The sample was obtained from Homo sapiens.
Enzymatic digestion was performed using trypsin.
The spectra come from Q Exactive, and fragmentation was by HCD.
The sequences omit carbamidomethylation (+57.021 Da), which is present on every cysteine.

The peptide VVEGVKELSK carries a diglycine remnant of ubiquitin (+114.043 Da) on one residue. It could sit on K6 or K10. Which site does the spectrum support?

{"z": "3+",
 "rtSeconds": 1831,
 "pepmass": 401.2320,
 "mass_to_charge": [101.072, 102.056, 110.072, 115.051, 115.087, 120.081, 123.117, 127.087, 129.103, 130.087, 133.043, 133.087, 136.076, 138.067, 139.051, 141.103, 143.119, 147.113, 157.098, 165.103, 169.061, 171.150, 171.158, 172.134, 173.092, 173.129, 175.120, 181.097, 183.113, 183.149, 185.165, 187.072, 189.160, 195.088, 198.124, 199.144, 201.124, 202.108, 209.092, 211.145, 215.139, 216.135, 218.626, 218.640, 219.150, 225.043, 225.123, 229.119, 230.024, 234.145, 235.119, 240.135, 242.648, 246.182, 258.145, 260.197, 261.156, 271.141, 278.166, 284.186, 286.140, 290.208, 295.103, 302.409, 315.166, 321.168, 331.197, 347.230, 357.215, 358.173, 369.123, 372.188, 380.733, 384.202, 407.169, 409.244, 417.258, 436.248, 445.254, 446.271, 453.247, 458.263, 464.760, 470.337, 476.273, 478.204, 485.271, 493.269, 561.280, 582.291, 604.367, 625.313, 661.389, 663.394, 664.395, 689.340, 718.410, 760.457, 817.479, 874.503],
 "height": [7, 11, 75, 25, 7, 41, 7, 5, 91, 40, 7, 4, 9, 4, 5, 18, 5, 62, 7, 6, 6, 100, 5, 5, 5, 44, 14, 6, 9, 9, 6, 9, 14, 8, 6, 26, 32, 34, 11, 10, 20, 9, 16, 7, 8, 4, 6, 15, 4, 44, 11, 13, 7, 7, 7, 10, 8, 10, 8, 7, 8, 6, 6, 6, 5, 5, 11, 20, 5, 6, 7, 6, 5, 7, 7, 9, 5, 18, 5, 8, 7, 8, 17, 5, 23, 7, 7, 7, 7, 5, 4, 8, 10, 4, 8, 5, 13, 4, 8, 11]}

Modification at K6 explains y1 at 147.113, y2 at 234.145 and y4 at 476.273; modification at K10 does not. The residue carrying it is K6: VVEGVK(gg)ELSK.

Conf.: confident
Peaks accounted for:
* 147.113 = y1
* 234.145 = y2
* 347.230 = y3
* 476.273 = y4
* 718.410 = y5
* 817.479 = y6
* 409.244 = y6²⁺
* 874.503 = y7
* 199.144 = b2
* 129.103 = y1-H2O
* 130.087 = y1-NH3
* 216.135 = y2-H2O
* 458.263 = y4-H2O
* 493.269 = y8-H2O²⁺
* 171.150 = a2
* 286.140 = internal VEG
* 485.271 = internal K(gg)EL
* 102.056 = immonium E